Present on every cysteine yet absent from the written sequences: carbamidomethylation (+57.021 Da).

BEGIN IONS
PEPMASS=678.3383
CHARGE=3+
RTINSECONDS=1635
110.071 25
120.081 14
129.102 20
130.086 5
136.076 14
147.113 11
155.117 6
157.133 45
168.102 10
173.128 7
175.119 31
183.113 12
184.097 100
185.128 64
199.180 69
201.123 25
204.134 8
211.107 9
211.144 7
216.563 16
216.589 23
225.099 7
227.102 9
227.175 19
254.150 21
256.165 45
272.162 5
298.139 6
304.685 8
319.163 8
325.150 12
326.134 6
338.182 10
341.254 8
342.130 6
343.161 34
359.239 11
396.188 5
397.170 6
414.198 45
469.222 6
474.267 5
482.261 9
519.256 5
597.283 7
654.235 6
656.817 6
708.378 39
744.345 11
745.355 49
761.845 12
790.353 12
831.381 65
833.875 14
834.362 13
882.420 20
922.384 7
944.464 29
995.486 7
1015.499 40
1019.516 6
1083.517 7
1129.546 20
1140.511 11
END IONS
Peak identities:
175.12	y1 +R
359.24	y3 +LA
474.27	y4 +D
708.38	y6 +PH
1083.52	y9 +DLM(ox)
227.18	b2 +LL
199.18	a2
110.07	H immonium
136.08	Y immonium
Shortlist:
#1 LLSGTSYK(succ)DLM(ox)PHDLAR	40%

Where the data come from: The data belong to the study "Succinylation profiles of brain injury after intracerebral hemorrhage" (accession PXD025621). Biological source: Mus musculus. Recorded for this sample: strain: C57BL/6; material: brain tissue; treatment: sham (saline injection); time: 3 days after surgery; extract: succinyllysine-enriched peptides. Proteolysis: trypsin. Instrument: Q Exactive HF, HCD.